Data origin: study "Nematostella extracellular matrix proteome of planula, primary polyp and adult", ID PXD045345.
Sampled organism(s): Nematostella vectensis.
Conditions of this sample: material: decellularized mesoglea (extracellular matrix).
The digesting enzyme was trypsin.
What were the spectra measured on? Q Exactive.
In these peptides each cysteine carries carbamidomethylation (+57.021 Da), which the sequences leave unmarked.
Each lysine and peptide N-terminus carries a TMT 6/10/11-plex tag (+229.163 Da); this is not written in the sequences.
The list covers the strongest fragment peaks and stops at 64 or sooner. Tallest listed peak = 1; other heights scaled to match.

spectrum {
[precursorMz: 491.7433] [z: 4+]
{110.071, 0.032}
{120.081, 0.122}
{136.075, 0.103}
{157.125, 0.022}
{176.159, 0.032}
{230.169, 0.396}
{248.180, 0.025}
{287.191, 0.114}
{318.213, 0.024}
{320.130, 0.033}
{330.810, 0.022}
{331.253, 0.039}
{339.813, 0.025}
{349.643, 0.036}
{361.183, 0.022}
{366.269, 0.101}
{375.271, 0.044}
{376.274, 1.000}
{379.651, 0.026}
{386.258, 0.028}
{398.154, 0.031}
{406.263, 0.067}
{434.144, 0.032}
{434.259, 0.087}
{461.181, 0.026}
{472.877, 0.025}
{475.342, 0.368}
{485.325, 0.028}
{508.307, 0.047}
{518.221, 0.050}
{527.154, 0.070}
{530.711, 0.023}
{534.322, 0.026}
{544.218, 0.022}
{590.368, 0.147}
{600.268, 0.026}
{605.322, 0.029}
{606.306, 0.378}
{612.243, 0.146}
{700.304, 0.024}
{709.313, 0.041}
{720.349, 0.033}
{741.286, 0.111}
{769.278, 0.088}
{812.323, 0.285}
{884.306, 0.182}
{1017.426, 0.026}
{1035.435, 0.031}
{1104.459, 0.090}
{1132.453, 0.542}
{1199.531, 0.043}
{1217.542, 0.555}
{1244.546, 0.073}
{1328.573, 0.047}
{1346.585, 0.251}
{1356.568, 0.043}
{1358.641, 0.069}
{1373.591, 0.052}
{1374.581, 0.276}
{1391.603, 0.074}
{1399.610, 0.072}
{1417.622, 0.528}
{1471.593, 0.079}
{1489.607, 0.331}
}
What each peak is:
376.274: y1
475.342: y2
590.368: y3
1358.641: y9
287.191: b1
434.259: b2
606.306: b4
720.349: b5
1374.581: b10
1489.607: b11
1356.568: b10-H2O
1471.593: b11-H2O
406.263: a2
1346.585: a10
120.081: immonium F
136.075: immonium Y
230.169: tag ion
Sequences that fit:
1. GFGDNYPNIEDVK plus a calcium ion in place of two protons (+37.947 Da), site not determined: 0.90
Protein match: VWFA domain-containing protein (NEMVEDRAFT_v1g207953, A7S7E3)
Position in protein: 1301-1313
Species: Nematostella vectensis
Neutral mass: 1962.944 Da